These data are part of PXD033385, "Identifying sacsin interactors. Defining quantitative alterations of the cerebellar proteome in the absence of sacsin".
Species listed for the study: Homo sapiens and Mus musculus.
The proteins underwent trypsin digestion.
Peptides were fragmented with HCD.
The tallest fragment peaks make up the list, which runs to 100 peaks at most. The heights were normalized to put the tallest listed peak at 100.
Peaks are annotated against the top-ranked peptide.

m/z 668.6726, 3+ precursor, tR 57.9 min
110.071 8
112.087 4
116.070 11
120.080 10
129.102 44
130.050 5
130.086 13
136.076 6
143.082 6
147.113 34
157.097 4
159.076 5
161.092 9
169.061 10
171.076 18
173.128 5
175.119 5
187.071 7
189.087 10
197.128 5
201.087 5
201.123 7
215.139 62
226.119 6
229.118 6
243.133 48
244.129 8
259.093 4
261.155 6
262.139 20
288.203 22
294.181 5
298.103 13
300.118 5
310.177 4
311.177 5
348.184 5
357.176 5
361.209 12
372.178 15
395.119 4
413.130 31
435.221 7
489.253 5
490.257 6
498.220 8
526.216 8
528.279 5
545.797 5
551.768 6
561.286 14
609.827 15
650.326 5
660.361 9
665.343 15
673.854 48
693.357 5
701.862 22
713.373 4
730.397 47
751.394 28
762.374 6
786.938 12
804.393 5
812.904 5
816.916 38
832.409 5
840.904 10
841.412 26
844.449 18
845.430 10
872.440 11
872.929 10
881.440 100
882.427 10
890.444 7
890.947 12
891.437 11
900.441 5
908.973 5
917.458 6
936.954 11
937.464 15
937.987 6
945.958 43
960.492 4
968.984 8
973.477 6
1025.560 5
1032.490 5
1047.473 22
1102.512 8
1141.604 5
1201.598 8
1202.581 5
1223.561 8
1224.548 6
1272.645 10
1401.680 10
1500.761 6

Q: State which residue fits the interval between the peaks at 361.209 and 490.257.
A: Difference 129.048, in line with glutamate (E) (residue mass 129.043).

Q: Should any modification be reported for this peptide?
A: None.

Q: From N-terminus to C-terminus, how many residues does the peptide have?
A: Its length is 17 residues.

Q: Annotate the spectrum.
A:
y1	147.11
y2	262.14
y3	361.21
y4	490.26
y5	561.29
y6	660.36
y8	917.46
y9	1032.49
y12^2	701.86
y13^2	751.39
y14^2	816.92
y15^2	881.44
y16^2	945.96
b2	243.13
b3	372.18
y1-18	129.10
y1-17	130.09
y2-18	244.13
y8-17	900.44
y12-17^2	693.36
y15-18^2	872.44
y15-17^2	872.93
y16-18^2	936.95
a2	215.14
internal VT-28	173.13
internal AE	201.09
internal VT	201.12
internal LD	229.12
internal EE	259.09
internal LDQ	357.18
immonium R-17	112.09

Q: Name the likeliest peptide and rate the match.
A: LEEMVTRLDQEVAEVDK
Chance of being right: 90%

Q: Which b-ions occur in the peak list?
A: b2 and b3.